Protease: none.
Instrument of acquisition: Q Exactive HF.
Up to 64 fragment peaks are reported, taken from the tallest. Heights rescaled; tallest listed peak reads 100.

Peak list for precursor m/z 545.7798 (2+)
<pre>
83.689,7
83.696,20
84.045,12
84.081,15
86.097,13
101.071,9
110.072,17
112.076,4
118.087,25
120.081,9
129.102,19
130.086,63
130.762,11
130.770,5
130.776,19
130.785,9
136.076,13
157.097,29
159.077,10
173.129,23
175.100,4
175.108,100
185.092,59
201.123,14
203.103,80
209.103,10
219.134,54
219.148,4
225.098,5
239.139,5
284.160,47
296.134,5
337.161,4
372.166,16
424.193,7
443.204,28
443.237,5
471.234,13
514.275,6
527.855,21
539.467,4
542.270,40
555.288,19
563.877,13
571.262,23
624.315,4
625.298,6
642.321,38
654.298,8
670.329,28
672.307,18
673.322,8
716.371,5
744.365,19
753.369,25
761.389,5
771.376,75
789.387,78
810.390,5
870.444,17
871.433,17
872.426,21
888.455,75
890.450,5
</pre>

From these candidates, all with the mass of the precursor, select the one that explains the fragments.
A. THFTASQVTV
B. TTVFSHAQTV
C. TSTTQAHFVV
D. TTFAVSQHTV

B, sequence TTVFSHAQTV. The matched b and y ions number 3 for A, 10 for B, 1 for C and 5 for D.

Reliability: 99%
Fragment ions:
y1 118.087
y2 219.134
y5 555.288
y6 642.321
y7 789.387
y8 888.455
b2 203.103
b6 673.322
b7 744.365
b8 872.426
y2-18 201.123
y6-18 624.315
y6-17 625.298
y7-18 771.376
y8-18 870.444
y8-17 871.433
b2-18 185.092
b3-18 284.160
a2 175.108
a7 716.371
int HA 209.103
int SH 225.098
int SHA 296.134
int HAQ 337.161
int FSH 372.166
int SHAQ 424.193
int FSHA 443.204
int VFSH 471.234
Imm-Q-17 84.045
Imm-Q 101.071
Imm-H 110.072
Imm-F 120.081